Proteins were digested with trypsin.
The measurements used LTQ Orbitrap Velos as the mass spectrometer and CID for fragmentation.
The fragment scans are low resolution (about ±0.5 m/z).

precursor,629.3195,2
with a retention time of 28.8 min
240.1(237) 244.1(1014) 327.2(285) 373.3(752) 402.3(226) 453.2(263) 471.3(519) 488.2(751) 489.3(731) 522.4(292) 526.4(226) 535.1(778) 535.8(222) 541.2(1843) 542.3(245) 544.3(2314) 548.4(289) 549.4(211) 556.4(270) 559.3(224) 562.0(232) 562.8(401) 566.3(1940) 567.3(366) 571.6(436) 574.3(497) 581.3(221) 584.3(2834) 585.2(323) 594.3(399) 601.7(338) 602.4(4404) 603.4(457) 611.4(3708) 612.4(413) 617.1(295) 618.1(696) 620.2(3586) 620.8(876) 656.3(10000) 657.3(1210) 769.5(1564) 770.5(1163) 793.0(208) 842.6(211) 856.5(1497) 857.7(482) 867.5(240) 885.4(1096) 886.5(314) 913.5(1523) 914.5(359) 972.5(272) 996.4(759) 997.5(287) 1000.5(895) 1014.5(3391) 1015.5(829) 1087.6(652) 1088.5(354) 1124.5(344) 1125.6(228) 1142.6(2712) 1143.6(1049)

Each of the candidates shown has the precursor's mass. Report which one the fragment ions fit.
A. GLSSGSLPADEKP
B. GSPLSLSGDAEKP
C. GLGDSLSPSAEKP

The peptide is GLSSGSLPADEKP (A). The counts of b and y ions that match are 19 for A, 7 for B and 8 for C.

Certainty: high
Annotated peaks:
b3-H2O: 240.1
y2: 244.1
b4-H2O: 327.2
y3: 373.3
b5: 402.3
y4: 488.2
b6: 489.3
y5-H2O: 541.2
y11²⁺: 544.3
y5: 559.3
b7-H2O: 584.3
b7-H2O M+1: 585.2
b7: 602.4
b7 M+1: 603.4
prec-H2O²⁺: 620.2
y6: 656.3
y6 M+1: 657.3
y7: 769.5
b9: 770.5
y8: 856.5
y8 M+1: 857.7
b10-H2O: 867.5
b10: 885.4
b10 M+1: 886.5
y9: 913.5
y9 M+1: 914.5
b11-H2O: 996.4
b11-H2O M+1: 997.5
y10: 1000.5
b11: 1014.5
b11 M+1: 1015.5
y11: 1087.6
y11 M+1: 1088.5
b12: 1142.6
b12 M+1: 1143.6